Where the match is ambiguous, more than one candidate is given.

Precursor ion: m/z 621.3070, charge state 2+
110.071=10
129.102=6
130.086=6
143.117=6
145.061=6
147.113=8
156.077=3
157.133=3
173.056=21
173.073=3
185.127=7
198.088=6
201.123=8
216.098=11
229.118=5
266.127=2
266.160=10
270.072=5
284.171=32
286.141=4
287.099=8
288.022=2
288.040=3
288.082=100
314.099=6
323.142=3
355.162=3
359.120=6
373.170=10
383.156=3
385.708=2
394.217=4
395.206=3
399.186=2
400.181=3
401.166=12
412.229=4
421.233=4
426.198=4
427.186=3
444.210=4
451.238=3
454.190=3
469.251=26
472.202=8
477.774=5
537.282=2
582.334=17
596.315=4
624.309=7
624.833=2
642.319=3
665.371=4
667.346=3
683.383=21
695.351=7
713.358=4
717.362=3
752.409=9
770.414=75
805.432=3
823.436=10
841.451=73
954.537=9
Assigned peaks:
110.071,H immonium
129.102,y1-H2O+
130.086,y1-NH3+
145.061,a2+
147.113,y1+
157.133,internal LA-CO
173.056,b2+
185.127,internal LA
201.123,internal N[+0.9840]L-CO
229.118,internal N[+0.9840]L
266.160,y2-H2O+
270.072,b3-H2O+
284.171,y2+
286.141,internal GN[+0.9840]L
288.082,b3+
373.170,a4+
383.156,b4-H2O+
385.708,y7++
394.217,y3-H2O+
395.206,y3-NH3+
401.166,b4+
412.229,y3+
421.233,y8++
444.210,a5+
451.238,y4-H2O+
454.190,b5-H2O+
469.251,y4+
472.202,b5+
477.774,y9++
582.334,y5+
665.371,y6-H2O+
683.383,y6+
752.409,y7-H2O+
770.414,y7+
823.436,y8-H2O+
841.451,y8+
954.537,y9+
Possible peptides:
#1 DGN[+0.9840]LASTLGQHK	0.99
Modifications: deamidation on N3
Monoisotopic mass: 1240.6048 Da
Backbone bonds with an ion: 10 of 11
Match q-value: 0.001
Residues whose order the peaks leave open: D1-G2

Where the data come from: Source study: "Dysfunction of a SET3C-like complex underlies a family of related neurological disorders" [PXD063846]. The material is from Mus musculus. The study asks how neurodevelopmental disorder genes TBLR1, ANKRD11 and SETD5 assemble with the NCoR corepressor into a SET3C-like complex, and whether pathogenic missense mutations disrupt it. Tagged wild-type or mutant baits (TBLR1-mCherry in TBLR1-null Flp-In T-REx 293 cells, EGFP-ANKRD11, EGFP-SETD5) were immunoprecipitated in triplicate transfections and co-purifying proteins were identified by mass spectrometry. Proteins were digested with trypsin. Peptides were fragmented with HCD.